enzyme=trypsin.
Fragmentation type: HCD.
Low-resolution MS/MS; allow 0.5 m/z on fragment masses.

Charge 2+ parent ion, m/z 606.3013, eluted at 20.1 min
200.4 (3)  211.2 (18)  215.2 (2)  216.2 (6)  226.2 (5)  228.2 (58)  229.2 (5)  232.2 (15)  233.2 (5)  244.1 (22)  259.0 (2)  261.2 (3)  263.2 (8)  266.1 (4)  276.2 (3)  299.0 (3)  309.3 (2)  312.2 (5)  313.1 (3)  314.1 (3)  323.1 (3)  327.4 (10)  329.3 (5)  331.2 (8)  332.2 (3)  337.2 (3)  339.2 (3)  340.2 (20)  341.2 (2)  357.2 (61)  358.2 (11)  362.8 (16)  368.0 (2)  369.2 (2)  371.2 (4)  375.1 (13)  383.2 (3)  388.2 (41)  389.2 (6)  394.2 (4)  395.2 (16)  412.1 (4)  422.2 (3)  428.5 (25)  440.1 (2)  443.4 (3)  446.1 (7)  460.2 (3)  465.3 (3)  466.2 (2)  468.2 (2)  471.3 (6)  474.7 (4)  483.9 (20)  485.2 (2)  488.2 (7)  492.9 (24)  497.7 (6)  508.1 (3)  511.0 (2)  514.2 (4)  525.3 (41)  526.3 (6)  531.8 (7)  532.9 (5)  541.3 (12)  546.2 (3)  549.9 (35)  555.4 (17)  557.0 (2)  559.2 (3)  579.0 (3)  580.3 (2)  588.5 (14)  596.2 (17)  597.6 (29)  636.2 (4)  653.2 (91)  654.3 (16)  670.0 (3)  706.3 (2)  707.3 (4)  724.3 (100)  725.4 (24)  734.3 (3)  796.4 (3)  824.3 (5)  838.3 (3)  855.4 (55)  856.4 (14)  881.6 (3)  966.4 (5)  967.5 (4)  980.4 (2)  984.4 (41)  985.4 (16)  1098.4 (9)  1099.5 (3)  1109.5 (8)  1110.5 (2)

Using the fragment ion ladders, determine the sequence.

For precursor m/z 606.3013 and charge 2+: neutral mass 1210.588 Da.

From the C-terminus, the y series, with water plus one proton (19.018) as its origin:
y2 232.2: +213.2 = possibly G + R, or N + V
y3 331.2: +99.0 = V
y4 388.2: +57.0 = G
y5 525.3: +137.1 = H
y6 596.2: +70.9 = A
y7 653.2: +57.0 = G
y8 724.3: +71.1 = A
y9 855.4: +131.1 = M
y10 984.4: +129.0 = E
y11 1098.4: +114.0 = N
End of the y ladder to MH+: 113.2 = L/I

b series, N-terminal residue first, counted from a proton (1.007):
b2 228.2: +227.2 = possibly A + R, or K/Q + V, or L/I + N
b3 357.2: +129.0 = E
b4 488.2: +131.0 = M
b5 559.2: +71.0 = A
b ion 824.3: +265.1 = possibly H + K/Q
b ion 980.4: +156.1 = possibly R, or G + V
From the last b ion up to MH+ less water: 213.2 = possibly G + R, or N + V

Combined: LNEMAGAHGV[213.2 Da]. These steps give only the mass of each gap. L = Leu or Ile.

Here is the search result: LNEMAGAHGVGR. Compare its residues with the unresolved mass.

Gap 213.2 -> GR (213.123)
The peptide's calculated mass is 1210.588 Da.

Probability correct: 0.99
Ion assignments: 211.2 is b2-NH3; 228.2 is b2; 232.2 is y2; 314.1 is y3-NH3; 327.4 is y7²⁺; 331.2 is y3; 339.2 is b3-H2O; 340.2 is b3-NH3; 357.2 is b3; 358.2 is b3 13C; 362.8 is y8²⁺; 371.2 is y4-NH3; 388.2 is y4; 389.2 is y4 13C; 428.5 is y9²⁺; 460.2 is a4; 483.9 is y10-H2O²⁺; 488.2 is b4; 492.9 is y10²⁺; 525.3 is y5; 526.3 is y5 13C; 549.9 is y11²⁺; 559.2 is b5; 596.2 is y6; 653.2 is y7; 654.3 is y7 13C; 707.3 is y8-NH3; 724.3 is y8; 725.4 is y8 13C; 824.3 is b8; 838.3 is y9-NH3; 855.4 is y9; 856.4 is y9 13C; 966.4 is y10-H2O; 980.4 is b10; 984.4 is y10; 985.4 is y10 13C; 1098.4 is y11; 1099.5 is y11 13C